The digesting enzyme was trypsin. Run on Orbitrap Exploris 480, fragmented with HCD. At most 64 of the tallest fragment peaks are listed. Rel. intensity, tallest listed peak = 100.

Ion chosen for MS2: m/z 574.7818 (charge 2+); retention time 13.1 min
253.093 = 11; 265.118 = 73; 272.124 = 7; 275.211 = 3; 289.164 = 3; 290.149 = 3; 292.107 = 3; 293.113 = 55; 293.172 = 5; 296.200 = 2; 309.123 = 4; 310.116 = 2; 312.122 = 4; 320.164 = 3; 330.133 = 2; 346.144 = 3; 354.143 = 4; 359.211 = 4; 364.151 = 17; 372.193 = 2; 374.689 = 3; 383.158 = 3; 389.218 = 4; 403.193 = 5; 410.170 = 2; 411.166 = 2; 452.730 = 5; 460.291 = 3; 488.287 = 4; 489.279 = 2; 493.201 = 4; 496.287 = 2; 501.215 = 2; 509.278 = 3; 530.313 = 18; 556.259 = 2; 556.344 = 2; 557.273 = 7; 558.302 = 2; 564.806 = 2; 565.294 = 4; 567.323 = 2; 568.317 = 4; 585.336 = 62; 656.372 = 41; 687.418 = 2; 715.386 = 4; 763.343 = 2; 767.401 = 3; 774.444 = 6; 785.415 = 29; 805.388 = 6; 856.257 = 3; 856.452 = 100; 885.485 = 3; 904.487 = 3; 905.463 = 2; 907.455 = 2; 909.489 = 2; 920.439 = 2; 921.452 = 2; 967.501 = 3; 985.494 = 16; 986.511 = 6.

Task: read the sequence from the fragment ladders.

For the precursor at m/z 574.7818 in charge state 2+, the neutral mass is 1147.549 Da.

The y series is read from the C-terminus and starts from water plus a proton (19.018):
y2 290.149: +271.131 = possibly D + R
y3 389.218: +99.069 = V
y4 488.287: +99.069 = V
y5 585.336: +97.049 = P
y6 656.372: +71.036 = A
y7 785.415: +129.043 = E
y8 856.452: +71.037 = A
y9 985.494: +129.042 = E
Delta mass, final y ion to intact peptide (MH+): 163.06 = Y

b series, read from the N-terminus, starting from a proton (1.007):
b2 293.113: +292.106 = possibly E + Y
b3 364.151: +71.038 = A

Together the steps give YEAEAPVV{271.131}, with each open stretch written as its mass.

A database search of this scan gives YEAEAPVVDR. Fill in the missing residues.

- DR: calculated 271.128, observed 271.131
Calculated mass 1147.551 Da; observed 1147.549 Da.

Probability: 99%
Peak annotations:
| m/z | ion |
|---|---|
| 856.45 | y8 |
| 265.12 | a2 |
| 585.34 | y5 |
| 293.11 | b2 |
| 656.37 | y6 |
| 785.42 | y7 |
| 364.15 | b3 |
| 985.49 | y9 |
| 272.12 | internal AEA |
| 293.17 | y5++ |
| 389.22 | y3 |
| 488.29 | y4 |
| 767.40 | y7-H2O |
| 290.15 | y2 |
| 567.32 | y5-H2O |